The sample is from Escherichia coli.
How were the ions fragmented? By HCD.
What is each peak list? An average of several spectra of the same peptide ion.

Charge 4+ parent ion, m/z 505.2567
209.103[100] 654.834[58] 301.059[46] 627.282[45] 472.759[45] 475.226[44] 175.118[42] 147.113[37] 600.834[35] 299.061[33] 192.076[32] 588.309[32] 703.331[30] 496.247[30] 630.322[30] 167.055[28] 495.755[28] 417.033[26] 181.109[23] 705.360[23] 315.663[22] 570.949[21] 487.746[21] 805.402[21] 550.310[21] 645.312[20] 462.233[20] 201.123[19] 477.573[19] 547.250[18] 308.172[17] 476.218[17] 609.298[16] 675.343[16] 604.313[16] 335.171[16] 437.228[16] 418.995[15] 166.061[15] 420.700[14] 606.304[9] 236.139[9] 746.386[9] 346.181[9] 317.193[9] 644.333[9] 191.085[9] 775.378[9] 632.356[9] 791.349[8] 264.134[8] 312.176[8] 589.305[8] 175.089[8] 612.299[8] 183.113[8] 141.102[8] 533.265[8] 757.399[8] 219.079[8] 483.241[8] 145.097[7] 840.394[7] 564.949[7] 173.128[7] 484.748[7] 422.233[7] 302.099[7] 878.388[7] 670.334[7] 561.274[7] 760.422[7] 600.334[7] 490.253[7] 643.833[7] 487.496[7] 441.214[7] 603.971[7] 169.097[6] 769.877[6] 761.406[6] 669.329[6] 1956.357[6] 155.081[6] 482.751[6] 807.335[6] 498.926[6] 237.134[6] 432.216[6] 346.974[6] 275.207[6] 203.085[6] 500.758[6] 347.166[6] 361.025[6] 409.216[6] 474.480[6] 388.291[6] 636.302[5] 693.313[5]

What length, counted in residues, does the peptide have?
Residue count: 18.

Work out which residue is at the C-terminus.
Residue: arginine (R).

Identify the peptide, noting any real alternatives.
AHVTAETPK(+58.01)GKHDIEGNR (0.99)

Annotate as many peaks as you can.
175.118 -> y1, 346.181 -> y3, 475.226 -> y4, 588.309 -> y5, 703.331 -> y6, 840.394 -> y7, 420.700 -> y7²⁺, 484.748 -> y8²⁺, 606.304 -> y10²⁺, 654.834 -> y11²⁺, 705.360 -> y12²⁺, 769.877 -> y13²⁺, 805.402 -> y14²⁺, 570.949 -> y15³⁺, 603.971 -> y16³⁺, 487.496 -> y17⁴⁺, 209.103 -> b2, 308.172 -> b3, 409.216 -> b4, 609.298 -> b6, 477.573 -> b13³⁺, 181.109 -> a2, 500.758 -> precursor-H2O⁴⁺, 589.305 -> y5 13C